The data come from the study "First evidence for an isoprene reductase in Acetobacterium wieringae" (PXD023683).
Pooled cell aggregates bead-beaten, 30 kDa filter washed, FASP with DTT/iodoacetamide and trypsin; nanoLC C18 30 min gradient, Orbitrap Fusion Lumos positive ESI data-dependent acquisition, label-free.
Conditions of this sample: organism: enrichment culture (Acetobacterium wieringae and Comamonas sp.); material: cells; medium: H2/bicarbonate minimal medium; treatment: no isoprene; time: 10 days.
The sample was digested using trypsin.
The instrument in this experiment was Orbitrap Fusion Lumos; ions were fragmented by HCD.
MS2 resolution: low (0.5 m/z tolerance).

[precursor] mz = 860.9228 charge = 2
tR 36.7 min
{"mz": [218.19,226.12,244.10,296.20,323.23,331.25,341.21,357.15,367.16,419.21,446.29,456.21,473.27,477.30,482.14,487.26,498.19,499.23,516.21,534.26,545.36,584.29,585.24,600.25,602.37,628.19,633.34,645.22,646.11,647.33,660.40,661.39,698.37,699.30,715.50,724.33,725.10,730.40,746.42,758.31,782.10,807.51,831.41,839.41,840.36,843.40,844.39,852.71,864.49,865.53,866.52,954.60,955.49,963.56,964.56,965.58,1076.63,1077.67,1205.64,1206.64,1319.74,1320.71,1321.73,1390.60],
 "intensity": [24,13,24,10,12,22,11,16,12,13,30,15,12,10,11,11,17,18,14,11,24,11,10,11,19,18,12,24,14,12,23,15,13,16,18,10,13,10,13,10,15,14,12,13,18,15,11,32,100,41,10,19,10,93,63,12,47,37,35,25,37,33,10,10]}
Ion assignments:
218.19 y2
331.25 y3
446.29 y4
498.19 b4-H2O
499.23 b4-NH3
516.21 b4
545.36 y5
628.19 b5-NH3
645.22 b5
660.40 y6
724.33 y13 2+
730.40 a6
758.31 b6
782.10 y14 2+
807.51 y7
839.41 b7-H2O
840.36 b7-NH3
864.49 y8
865.53 y8 M+1
963.56 y9
964.56 y9 M+1
1076.63 y10
1077.67 y10 M+1
1205.64 y11
1206.64 y11 M+1
1319.74 y12
1320.71 y12 M+1
1390.60 b12
Likeliest peptide: [Carbamyl]-DDKNEIVGFDVDLAK
Match confidence: 85%
Mods: carbamylation on the N-terminus
Calculated monoisotopic mass: 1719.8315 Da
Precursor mass error: -0.3 ppm
Matched intensity: 63%
Backbone bonds with an ion: 13 of 14
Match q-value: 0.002
Neutral mass: 1719.831 Da
Stretches of unproven order: A14-K15